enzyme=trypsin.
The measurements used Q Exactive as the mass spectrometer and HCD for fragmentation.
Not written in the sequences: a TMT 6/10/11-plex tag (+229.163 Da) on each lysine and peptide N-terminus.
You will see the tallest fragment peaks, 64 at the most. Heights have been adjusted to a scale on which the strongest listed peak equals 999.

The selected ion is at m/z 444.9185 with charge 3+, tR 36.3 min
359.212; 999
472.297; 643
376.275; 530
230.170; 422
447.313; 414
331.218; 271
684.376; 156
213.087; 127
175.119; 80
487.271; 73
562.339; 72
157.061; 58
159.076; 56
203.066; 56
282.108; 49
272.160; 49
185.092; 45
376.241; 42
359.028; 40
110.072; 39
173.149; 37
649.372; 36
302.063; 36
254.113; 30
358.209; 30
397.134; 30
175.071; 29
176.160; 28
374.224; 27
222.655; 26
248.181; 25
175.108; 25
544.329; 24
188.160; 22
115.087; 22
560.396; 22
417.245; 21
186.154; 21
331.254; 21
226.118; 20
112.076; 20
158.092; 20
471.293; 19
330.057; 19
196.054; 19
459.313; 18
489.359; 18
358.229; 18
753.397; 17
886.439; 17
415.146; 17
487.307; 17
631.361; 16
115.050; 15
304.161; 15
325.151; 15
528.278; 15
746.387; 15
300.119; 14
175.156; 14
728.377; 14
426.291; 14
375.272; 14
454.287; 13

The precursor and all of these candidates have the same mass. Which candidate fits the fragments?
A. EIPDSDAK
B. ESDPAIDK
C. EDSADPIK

Choose A, EIPDSDAK. Tally of matched b and y ions: 8 for A, 2 for B and 3 for C.

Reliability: secure
Labelled peaks:
175.071  internal-DS-CO
185.092  internal-PD-CO
203.066  internal-DS
213.087  internal-PD
230.170  whole tag
282.108  internal-PDS-H2O
300.119  internal-PDS
331.218  a1+
359.212  b1+
376.275  y1+
415.146  internal-PDSD
447.313  y2+
454.287  b2-H2O+
472.297  b2+
544.329  y3-H2O+
562.339  y3+
631.361  y4-H2O+
649.372  y4+
684.376  b4+
746.387  y5-H2O+
753.397  b5-H2O+
886.439  b6+